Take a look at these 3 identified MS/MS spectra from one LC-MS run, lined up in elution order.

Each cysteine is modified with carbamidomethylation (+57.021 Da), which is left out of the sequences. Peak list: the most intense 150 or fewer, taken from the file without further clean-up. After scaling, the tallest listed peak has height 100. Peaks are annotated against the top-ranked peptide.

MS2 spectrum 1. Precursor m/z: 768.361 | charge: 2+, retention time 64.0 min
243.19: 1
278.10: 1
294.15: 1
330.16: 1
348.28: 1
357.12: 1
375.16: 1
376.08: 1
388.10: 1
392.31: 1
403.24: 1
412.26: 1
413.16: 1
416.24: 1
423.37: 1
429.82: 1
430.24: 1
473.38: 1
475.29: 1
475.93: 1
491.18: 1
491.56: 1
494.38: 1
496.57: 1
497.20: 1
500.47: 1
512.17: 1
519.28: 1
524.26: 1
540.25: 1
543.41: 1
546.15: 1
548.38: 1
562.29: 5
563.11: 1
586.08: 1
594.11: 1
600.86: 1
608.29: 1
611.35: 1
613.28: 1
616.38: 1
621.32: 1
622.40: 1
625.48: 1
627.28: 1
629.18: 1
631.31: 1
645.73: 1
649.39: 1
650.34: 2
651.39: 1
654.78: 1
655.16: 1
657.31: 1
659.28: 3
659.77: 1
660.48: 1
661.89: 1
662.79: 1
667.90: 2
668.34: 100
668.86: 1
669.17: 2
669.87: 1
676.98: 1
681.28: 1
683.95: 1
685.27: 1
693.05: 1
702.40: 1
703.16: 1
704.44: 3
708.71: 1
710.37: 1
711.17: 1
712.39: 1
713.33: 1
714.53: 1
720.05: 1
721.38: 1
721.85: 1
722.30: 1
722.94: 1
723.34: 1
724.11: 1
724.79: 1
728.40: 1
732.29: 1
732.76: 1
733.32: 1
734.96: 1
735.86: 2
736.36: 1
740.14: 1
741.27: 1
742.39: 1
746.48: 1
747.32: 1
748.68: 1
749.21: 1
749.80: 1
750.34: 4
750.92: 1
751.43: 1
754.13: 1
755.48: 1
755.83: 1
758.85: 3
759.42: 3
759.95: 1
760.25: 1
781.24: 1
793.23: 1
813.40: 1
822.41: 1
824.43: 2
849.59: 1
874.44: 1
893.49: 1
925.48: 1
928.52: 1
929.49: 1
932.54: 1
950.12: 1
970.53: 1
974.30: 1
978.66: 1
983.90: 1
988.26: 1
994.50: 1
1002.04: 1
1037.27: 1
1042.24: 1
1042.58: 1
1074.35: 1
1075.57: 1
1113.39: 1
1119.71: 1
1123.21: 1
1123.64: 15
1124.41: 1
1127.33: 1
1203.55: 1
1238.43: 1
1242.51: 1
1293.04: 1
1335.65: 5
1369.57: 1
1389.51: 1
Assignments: 1123.64 is y10, 562.29 is y10²⁺, 1335.65 is y12, 668.34 is y12²⁺, 659.28 is y12-H2O²⁺, 759.42 is p-H2O²⁺
Peptide call: SLPDPTTTDNAEFK
Assignment confidence: very strong
Bonds covered: 2 of 13
Observed mass: 1534.707 Da

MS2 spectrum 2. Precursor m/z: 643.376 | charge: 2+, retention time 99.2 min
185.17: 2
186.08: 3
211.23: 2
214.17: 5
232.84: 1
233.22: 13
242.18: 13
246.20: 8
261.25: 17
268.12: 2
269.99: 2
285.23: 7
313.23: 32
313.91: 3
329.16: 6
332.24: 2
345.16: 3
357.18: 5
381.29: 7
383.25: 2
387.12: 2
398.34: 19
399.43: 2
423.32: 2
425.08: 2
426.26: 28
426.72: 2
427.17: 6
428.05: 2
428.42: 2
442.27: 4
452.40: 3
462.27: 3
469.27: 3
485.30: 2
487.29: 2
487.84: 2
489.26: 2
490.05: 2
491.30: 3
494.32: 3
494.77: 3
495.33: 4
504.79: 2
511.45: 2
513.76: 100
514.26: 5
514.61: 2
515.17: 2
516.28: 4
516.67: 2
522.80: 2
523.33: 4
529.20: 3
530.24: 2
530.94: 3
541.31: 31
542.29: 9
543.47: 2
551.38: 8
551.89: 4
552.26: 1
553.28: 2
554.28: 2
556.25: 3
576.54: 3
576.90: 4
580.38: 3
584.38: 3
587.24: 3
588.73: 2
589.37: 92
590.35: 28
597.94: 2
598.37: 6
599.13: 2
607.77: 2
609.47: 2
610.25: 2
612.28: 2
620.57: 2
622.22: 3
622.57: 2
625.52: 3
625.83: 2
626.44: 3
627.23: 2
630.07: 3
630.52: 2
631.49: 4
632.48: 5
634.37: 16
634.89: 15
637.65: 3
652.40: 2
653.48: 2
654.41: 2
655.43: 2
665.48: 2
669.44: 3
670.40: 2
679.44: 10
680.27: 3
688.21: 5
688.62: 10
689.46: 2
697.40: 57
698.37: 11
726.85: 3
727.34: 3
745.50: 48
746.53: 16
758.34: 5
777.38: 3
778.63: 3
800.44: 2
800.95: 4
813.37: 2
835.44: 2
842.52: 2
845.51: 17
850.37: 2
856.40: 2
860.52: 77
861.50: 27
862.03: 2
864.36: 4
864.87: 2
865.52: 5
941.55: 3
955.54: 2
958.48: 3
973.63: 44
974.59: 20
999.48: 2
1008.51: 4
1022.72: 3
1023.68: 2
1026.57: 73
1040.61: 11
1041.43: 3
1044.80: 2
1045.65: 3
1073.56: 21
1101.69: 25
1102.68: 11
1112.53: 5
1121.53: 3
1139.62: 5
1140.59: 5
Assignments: 246.20 is y2, 589.37 is y5, 688.62 is y6, 745.50 is y7, 860.52 is y8, 973.63 is y9, 1101.69 is y11, 185.17 is b2, 242.18 is b3, 313.23 is b4, 426.26 is b5, 541.31 is b6, 598.37 is b7, 697.40 is b8, 941.55 is b10, 1040.61 is b11, 1139.62 is b12, 842.52 is y8-H2O, 523.33 is b6-H2O, 580.38 is b7-H2O, 679.44 is b8-H2O, 214.17 is a3, 285.23 is a4, 398.34 is a5, 634.37 is p-H2O²⁺, 542.29 is b6 isotope, 590.35 is y5 isotope, 680.27 is b8-H2O isotope, 689.46 is y6 isotope, 698.37 is b8 isotope, 746.53 is y7 isotope, 861.50 is y8 isotope, 974.59 is y9 isotope, 1041.43 is b11 isotope, 1102.68 is y11 isotope
Peptide call: ALGALDGVPFVVK
Assignment confidence: very strong
Bonds covered: 10 of 12
Observed mass: 1284.737 Da

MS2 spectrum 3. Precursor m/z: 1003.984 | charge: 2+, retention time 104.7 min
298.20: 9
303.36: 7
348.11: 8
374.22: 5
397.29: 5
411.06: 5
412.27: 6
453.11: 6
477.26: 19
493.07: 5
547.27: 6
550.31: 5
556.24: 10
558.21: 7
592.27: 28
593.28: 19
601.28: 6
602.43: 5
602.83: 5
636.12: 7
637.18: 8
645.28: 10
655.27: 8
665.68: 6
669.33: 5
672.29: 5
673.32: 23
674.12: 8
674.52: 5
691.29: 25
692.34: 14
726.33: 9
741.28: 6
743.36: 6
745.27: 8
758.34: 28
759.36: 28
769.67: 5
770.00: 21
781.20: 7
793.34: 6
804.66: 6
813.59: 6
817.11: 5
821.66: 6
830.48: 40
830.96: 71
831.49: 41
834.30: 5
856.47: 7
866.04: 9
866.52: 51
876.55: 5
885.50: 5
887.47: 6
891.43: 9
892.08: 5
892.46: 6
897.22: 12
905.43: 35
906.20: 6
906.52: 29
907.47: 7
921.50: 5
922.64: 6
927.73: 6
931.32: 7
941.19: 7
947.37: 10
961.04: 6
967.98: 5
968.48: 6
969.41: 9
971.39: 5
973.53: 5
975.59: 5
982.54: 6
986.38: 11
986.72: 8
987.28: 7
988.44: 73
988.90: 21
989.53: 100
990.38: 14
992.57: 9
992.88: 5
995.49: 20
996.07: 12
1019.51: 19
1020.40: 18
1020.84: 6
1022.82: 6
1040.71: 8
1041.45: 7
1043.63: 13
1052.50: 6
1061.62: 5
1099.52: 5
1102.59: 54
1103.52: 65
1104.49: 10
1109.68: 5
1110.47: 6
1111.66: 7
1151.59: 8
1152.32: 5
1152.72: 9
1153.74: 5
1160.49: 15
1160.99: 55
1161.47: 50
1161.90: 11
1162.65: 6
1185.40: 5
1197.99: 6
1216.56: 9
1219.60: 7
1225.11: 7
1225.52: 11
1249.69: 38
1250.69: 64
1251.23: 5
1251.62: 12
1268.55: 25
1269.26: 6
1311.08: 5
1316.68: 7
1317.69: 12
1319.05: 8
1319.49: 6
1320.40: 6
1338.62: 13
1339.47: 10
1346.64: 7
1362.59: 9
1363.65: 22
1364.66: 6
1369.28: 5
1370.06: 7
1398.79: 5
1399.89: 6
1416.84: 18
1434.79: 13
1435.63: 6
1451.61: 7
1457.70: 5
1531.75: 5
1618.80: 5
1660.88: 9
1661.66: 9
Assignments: 477.26 is y4, 592.27 is y5, 691.29 is y6, 891.43 is y8, 988.44 is y9, 1102.59 is y10, 1249.69 is y11, 1362.59 is y12, 830.48 is y15²⁺, 866.04 is y16²⁺, 348.11 is b3, 645.28 is b6, 758.34 is b7, 905.43 is b8, 1019.51 is b9, 1316.68 is b12, 673.32 is y6-H2O, 556.24 is b5-H2O, 887.47 is b8-H2O, 1099.52 is b10-NH3, 1398.79 is b13-NH3, 692.34 is y6 isotope
Peptide call: FEAPEALFNPSLVDSDQK
Assignment confidence: very strong
Bonds covered: 10 of 17
Observed mass: 2005.953 Da

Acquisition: The sample analysed here came from Prymnesium parvum. Sample details: strain: 12B1; material: lyophilized cell pellet; extract: tryptic peptides (urea/SDS lysate). The peptides result from digestion with trypsin. Instrument = Orbitrap Fusion; fragmentation = CID. Fragment m/z values are accurate only to about 0.5.